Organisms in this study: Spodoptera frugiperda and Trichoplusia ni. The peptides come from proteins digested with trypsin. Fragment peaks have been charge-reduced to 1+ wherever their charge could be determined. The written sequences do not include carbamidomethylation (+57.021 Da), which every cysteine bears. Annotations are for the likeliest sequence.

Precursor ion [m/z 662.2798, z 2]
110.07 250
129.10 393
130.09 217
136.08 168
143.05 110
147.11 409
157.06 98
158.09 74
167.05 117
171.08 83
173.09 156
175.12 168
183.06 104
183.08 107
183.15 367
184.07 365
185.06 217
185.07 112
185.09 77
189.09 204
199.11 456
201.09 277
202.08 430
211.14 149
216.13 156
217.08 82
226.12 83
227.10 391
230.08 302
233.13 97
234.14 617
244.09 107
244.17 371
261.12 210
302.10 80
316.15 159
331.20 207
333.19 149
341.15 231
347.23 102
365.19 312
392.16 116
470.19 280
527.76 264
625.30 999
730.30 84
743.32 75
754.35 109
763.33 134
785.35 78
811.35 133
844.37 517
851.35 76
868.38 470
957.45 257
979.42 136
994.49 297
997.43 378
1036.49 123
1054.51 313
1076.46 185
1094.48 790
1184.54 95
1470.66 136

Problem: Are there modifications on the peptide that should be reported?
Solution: No.

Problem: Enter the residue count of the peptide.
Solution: Number of residues: 11.

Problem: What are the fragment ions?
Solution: 147.11: y1 | 234.14: y2 | 365.19: y3 | 625.30: y5 | 754.35: y6 | 868.38: y7 | 997.43: y8 | 1094.48: y9 | 230.08: b2 | 129.10: y1-H2O | 130.09: y1-NH3 | 216.13: y2-H2O | 851.35: y7-NH3 | 979.42: y8-H2O | 1076.46: y9-H2O | 202.08: a2 | 341.15: PEN internal | 392.16: PYM internal | 470.19: PENE internal | 136.08: immonium Y

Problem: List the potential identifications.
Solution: NDPENEPYMSK
How sure: 0.99